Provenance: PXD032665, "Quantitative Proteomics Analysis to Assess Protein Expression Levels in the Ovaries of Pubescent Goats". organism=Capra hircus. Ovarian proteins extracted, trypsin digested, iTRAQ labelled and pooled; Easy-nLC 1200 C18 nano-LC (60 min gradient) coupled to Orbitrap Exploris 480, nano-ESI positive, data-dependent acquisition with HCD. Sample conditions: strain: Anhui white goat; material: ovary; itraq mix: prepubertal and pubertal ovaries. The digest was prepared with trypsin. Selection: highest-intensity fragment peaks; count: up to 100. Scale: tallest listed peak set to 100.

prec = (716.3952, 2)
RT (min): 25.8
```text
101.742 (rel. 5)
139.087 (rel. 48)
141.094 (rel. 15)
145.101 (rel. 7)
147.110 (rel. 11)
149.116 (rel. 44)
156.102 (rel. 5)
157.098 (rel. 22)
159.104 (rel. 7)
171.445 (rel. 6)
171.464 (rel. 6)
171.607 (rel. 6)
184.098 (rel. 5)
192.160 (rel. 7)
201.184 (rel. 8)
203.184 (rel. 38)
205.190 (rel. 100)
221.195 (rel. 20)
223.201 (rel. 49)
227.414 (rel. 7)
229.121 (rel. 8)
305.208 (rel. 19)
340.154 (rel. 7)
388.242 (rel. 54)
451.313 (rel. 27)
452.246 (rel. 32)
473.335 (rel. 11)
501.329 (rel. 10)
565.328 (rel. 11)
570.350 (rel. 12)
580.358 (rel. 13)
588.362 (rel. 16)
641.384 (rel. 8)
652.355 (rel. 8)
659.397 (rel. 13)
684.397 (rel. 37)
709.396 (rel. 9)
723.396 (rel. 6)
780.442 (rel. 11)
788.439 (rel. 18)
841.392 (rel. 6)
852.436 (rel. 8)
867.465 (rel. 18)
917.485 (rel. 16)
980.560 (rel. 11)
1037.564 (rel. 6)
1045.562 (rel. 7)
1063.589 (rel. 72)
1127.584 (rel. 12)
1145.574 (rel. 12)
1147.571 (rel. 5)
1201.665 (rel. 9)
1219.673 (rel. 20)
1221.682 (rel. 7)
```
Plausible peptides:
1. [iTRAQ8plex]-M[Oxidation]LSAEEK[iTRAQ8plex] (confidence 0.99)
Molecular formula: C47[13C]14H106N14[15N]2O20S
Theoretical neutral mass: 1430.7900 Da
Error: -9.9 ppm
Matched intensity: 30%
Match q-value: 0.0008
Precursor neutral mass: 1430.776 Da
Order not shown by the fragments: none
Matched peaks: intact tag (305.21), y1 (451.31), b1 (452.25), b2-CH4SO (501.33), b2 (565.33), y2 (580.36), b3-CH4SO (588.36), b3 (652.36), b4-CH4SO (659.40), parent-CH4SO^2 (684.40), y3 (709.40), b4 (723.40), y4 (780.44), b5-CH4SO (788.44), b5 (852.44), y5 (867.47), b6-CH4SO (917.49), y6 (980.56)